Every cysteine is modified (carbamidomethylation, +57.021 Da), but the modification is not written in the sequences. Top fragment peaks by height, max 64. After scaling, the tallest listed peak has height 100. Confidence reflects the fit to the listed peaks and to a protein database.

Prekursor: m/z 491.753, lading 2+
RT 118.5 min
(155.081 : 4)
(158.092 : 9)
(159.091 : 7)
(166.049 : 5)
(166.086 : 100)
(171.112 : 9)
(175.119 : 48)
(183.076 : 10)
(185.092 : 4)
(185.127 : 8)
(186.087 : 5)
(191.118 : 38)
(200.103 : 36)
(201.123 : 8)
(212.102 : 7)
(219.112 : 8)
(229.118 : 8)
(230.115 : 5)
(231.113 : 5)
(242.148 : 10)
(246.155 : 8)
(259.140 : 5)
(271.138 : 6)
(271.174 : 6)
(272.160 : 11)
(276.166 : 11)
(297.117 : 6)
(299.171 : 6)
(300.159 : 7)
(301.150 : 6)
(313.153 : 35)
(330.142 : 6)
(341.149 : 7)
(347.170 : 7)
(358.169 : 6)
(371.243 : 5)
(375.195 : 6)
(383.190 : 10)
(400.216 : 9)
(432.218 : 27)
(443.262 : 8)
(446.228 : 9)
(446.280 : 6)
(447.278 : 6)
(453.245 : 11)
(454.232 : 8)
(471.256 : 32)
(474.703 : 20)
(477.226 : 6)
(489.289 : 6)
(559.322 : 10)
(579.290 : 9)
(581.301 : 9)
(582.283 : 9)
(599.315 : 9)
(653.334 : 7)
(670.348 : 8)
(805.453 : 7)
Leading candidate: AQTGLQAFF
Chance of being right: 99%
Other possibilities: none close
Chemical formula: C46H67N11O13; Theoretical neutral mass: 981.4920 Da; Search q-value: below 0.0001; Protein match: glutaryl-CoA dehydrogenase (ETF) (gcdH, Q5LS15); Location: 400-408; Taxon: Ruegeria pomeroyi; Precursor neutral mass: 981.491 Da; Residues whose order the peaks leave open: A1-Q2
Fragment matches:
(155.081 : 4) none
(158.092 : 9) none
(159.091 : 7) none
(166.049 : 5) none
(166.086 : 100) y(1)
(171.112 : 9) internal GL
(175.119 : 48) none
(183.076 : 10) b(2)-17
(185.092 : 4) none
(185.127 : 8) none
(186.087 : 5) none
(191.118 : 38) internal AF-28
(200.103 : 36) b(2)
(201.123 : 8) none
(212.102 : 7) internal QT-18
(219.112 : 8) internal AF
(229.118 : 8) none
(230.115 : 5) internal QT
(231.113 : 5) none
(242.148 : 10) internal LQ
(246.155 : 8) none
(259.140 : 5) none
(271.138 : 6) none
(271.174 : 6) none
(272.160 : 11) internal TGL
(276.166 : 11) none
(297.117 : 6) none
(299.171 : 6) internal GLQ
(300.159 : 7) none
(301.150 : 6) b(3)
(313.153 : 35) y(2)
(330.142 : 6) none
(341.149 : 7) b(4)-17
(347.170 : 7) internal QAF
(358.169 : 6) b(4)
(371.243 : 5) none
(375.195 : 6) none
(383.190 : 10) none
(400.216 : 9) internal QTGL
(432.218 : 27) none
(443.262 : 8) a(5)
(446.228 : 9) none
(446.280 : 6) none
(447.278 : 6) none
(453.245 : 11) b(5)-18
(454.232 : 8) b(5)-17
(471.256 : 32) b(5)
(474.703 : 20) none
(477.226 : 6) none
(489.289 : 6) none
(559.322 : 10) none
(579.290 : 9) none
(581.301 : 9) b(6)-18
(582.283 : 9) b(6)-17
(599.315 : 9) b(6)
(653.334 : 7) none
(670.348 : 8) b(7)
(805.453 : 7) none

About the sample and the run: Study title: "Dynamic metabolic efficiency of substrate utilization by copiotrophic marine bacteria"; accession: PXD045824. The study's record names Alteromonas macleodii and Ruegeria pomeroyi DSS-3. Sample details: strain: DSS-3; material: cells; medium: acetate. The digesting enzyme was trypsin. Recorded on Orbitrap Fusion.